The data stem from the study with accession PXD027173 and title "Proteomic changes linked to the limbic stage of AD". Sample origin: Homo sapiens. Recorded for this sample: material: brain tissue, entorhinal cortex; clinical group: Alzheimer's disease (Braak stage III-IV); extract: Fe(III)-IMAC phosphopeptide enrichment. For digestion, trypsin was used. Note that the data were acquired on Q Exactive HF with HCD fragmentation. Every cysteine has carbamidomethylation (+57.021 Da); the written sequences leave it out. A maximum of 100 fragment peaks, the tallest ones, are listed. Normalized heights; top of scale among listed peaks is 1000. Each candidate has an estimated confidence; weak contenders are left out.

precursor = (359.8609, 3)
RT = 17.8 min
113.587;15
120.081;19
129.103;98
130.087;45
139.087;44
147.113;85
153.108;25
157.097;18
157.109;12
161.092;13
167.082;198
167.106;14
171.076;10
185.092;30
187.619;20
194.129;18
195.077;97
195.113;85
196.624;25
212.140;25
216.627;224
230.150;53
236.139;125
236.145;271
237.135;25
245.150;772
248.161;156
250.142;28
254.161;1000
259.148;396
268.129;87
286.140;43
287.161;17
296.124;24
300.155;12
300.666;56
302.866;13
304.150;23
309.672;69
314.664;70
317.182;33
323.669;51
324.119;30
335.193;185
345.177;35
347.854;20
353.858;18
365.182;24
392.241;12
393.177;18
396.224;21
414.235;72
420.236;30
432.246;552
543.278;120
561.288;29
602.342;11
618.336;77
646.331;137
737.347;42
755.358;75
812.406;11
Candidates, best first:
#1 RPPS[-18.0106]PEPSTK (fairly high)
Mods: dehydration on S4
Calculated mass: 1076.5615 Da
Mass error: -0.5 ppm
Share of listed intensity explained: 68%
Measured neutral mass: 1076.561 Da
Assigned peaks:
mz,ion
254.161,b2
432.246,y4
259.148,b5++
216.627,y4++
167.082,internal PS[-18.0106]
335.193,y3
248.161,y2
646.331,b6
543.278,y5-H2O
129.103,y1-H2O
268.129,internal PST-H2O
147.113,y1
195.113,internal PP
618.336,a6
414.235,y4-H2O
314.664,b6-H2O++
230.150,y2-H2O
323.669,b6++
130.087,y1-NH3
139.087,internal PS[-18.0106]-CO
286.140,internal PST
317.182,y3-H2O
185.092,internal PS
420.236,b4
561.288,y5
250.142,b5-H2O++
237.135,b2-NH3
296.124,internal S[-18.0106]PE
157.097,internal PS-CO
393.177,internal PS[-18.0106]PE
353.858,precursor-H2O+++
167.106,b3-H2O++
392.241,a4
812.406,b8-H2O